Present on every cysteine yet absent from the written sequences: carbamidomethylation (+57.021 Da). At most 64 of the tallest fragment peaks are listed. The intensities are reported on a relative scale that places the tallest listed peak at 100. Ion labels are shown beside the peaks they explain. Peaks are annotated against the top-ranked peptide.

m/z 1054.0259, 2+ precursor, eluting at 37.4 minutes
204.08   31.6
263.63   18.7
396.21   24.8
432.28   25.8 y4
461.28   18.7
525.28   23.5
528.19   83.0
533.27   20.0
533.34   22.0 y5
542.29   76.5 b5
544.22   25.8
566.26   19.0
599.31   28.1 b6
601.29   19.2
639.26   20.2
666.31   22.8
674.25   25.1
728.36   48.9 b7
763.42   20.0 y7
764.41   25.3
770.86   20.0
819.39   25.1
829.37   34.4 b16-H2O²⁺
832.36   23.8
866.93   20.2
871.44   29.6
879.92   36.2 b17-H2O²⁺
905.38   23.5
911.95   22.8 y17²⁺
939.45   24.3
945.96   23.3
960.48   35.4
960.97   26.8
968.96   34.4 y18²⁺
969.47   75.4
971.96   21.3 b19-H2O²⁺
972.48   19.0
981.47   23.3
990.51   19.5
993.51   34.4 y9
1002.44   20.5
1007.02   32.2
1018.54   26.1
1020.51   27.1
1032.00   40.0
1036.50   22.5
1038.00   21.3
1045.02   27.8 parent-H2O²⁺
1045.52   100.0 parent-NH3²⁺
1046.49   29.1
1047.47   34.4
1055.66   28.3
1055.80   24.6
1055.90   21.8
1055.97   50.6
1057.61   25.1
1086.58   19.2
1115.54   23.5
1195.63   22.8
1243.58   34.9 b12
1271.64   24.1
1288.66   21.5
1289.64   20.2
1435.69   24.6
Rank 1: AVNKEGESDALETTETTLAK [high, 99%]
Mods: none; Monoisotopic mass: 2106.0328 Da; Precursor mass error: +2.1 ppm; Matched intensity: 30%; Bond coverage: 10 of 19; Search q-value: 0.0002

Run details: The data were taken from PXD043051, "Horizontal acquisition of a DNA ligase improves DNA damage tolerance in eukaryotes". Species: Adineta vaga. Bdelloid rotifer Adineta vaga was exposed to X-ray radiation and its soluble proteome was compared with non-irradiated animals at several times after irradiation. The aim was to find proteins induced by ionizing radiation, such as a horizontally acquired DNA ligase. enzyme=trypsin. MS instrument: timsTOF Pro.